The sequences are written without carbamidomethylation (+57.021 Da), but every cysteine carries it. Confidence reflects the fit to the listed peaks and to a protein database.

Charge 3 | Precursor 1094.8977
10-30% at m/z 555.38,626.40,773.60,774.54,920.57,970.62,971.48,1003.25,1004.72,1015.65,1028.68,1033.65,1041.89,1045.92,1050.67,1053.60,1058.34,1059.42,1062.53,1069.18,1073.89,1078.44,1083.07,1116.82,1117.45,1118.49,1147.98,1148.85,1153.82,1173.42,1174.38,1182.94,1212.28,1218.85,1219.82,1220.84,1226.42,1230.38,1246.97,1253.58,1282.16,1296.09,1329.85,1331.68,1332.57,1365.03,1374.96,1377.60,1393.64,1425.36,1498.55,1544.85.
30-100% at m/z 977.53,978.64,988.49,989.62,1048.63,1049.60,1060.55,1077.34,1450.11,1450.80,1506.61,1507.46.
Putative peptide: EELYSGPLVSVQEIYNNEGIAGFFAGLIPR
How sure: 90%
Molecular formula: C151H228N36O46; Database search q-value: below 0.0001; Source protein: Mitochondrial carrier-like protein 2 (CGI_10005407, K1RP69); Measured neutral mass: 3281.671 Da; Order not shown by the fragments: E1-Y4, G6-V9, S10-I14, Y15-E18, G19-I20, P29-R30
Marked peaks:
b28^2+ 1506.61
b27^2+ 1450.11
b9 988.49
y9 977.53
y10 1048.63
b9 isotope 989.62
y10 isotope 1049.60
y7 773.60
y5 555.38
y25^2+ 1331.68
y21^2+ 1147.98
y26^2+ 1374.96
b14 1544.85
b21^2+ 1153.82
y12 1218.85
y8 920.57
b26^2+ 1393.64
y12 isotope 1219.82
y7 isotope 774.54
y6 626.40

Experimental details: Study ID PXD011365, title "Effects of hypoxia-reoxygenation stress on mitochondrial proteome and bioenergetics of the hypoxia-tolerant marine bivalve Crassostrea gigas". Sample species: Magallana gigas. Conditions of this sample: material: gill mitochondria; extract: phosphoprotein-enriched mitochondrial proteins. Digestion: trypsin. Expect fragment mass errors of up to 0.5 m/z.